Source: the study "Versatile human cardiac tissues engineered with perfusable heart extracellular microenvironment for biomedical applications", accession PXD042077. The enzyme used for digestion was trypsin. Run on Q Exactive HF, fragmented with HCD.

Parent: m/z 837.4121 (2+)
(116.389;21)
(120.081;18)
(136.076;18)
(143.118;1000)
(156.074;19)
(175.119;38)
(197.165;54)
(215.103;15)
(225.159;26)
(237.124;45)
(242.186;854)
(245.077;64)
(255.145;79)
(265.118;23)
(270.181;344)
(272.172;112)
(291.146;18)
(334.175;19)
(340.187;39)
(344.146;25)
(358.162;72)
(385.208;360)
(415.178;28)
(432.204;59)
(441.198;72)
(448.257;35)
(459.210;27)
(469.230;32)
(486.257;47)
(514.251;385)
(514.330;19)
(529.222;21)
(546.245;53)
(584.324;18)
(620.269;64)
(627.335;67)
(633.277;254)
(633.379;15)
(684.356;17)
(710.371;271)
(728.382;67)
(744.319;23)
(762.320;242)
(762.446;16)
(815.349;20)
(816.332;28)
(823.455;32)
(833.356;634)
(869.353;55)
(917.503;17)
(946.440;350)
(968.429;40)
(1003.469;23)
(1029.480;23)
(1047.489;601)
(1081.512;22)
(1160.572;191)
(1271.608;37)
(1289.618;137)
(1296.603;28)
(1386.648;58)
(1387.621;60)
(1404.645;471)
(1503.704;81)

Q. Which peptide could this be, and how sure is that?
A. [+57.0215]-IVDELTIAESNC[+57.0215]PR, strong

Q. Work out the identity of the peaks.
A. 175.119 is y1; 272.172 is y2; 432.204 is y3; 546.245 is y4; 633.277 is y5; 762.320 is y6; 833.356 is y7; 946.440 is y8; 1047.489 is y9; 1160.572 is y10; 1289.618 is y11; 1404.645 is y12; 1503.704 is y13; 270.181 is b2; 385.208 is b3; 514.251 is b4; 627.335 is b5; 728.382 is b6; 255.145 is y2-NH3; 415.178 is y3-NH3; 529.222 is y4-NH3; 815.349 is y7-H2O; 816.332 is y7-NH3; 1029.480 is y9-H2O; 1271.608 is y11-H2O; 1387.621 is y12-NH3; 710.371 is b6-H2O; 823.455 is b7-H2O; 143.118 is a1; 242.186 is a2; 486.257 is a4; 215.103 is internal VD; 245.077 is internal DE; 344.146 is internal VDE; 358.162 is internal DEL; 459.210 is internal DELT

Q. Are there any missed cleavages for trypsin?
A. Missed sites: 0.

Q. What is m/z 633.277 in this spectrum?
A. The identity of the m/z 633.277 peak is y5: the last 5 residues (SNCPR), charge 1+.

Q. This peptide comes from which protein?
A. Collagen alpha-3(VI) chain (COL6A3, A0A8D0XST9), residues 2427 to 2440 (shared; other genes: 50).